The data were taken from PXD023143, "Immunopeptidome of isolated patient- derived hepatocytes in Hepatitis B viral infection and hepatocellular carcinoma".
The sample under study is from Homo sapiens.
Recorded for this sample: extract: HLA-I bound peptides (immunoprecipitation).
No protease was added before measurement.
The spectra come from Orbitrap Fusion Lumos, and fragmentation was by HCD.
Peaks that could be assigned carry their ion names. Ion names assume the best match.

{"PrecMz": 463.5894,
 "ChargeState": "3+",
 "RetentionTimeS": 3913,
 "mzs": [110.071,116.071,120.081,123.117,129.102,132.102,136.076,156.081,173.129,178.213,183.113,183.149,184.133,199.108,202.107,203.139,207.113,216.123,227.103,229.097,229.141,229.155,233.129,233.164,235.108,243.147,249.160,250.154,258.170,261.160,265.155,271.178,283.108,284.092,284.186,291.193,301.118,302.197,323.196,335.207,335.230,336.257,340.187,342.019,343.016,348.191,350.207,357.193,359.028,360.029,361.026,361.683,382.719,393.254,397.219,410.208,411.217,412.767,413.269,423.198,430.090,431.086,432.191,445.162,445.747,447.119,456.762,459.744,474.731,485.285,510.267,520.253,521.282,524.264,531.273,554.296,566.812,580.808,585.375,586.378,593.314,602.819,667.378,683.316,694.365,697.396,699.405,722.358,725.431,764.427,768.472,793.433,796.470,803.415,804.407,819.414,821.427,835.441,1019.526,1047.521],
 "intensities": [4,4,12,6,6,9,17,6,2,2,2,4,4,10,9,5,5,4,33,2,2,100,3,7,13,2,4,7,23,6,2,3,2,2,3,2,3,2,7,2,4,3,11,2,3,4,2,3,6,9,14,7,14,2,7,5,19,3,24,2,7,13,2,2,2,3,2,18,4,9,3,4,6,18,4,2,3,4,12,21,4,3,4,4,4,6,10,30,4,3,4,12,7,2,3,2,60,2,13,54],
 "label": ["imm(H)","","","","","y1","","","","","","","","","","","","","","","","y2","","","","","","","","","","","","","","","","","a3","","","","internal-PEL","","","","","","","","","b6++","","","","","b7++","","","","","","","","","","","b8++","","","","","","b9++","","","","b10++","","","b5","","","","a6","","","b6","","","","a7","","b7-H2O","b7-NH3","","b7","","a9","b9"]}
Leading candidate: GHRIEEVPELPL [99%]
Mods: none
Mass error: +0.3 ppm
Bond coverage: 7 of 11
Measured neutral mass: 1387.746 Da
Residues the ladder does not order: G1-E5